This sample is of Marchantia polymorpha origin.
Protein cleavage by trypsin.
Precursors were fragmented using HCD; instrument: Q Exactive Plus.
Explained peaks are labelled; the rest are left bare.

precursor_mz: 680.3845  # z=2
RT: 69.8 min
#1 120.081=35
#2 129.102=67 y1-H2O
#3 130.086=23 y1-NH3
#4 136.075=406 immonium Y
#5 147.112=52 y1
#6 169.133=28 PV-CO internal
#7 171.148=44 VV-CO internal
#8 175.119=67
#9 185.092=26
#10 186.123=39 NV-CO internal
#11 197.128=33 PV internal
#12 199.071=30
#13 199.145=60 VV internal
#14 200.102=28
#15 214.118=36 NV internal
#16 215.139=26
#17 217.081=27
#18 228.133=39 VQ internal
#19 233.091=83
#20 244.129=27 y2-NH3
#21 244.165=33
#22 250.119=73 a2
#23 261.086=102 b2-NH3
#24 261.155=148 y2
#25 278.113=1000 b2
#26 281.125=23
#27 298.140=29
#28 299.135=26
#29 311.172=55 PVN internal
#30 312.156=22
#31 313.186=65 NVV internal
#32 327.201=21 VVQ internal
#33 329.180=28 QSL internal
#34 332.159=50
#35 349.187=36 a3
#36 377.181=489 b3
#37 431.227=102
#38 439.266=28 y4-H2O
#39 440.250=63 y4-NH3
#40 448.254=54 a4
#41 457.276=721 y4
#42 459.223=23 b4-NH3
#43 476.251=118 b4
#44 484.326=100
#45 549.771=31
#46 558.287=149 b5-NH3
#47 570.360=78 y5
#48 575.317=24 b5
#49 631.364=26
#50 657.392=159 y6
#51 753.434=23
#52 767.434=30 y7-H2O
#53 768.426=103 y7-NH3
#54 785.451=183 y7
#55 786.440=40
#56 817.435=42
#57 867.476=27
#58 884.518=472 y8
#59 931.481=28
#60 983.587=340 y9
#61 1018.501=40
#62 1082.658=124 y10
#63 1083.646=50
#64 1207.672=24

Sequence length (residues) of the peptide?
Residues: 12.

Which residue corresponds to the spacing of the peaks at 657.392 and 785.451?
Spacing 128.059 -> glutamine (Q), residue mass 128.059.

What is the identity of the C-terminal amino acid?
K, lysine.

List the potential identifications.
YNVVVQSLPVNK
Match confidence: confident, 99%
Other possibilities: n/a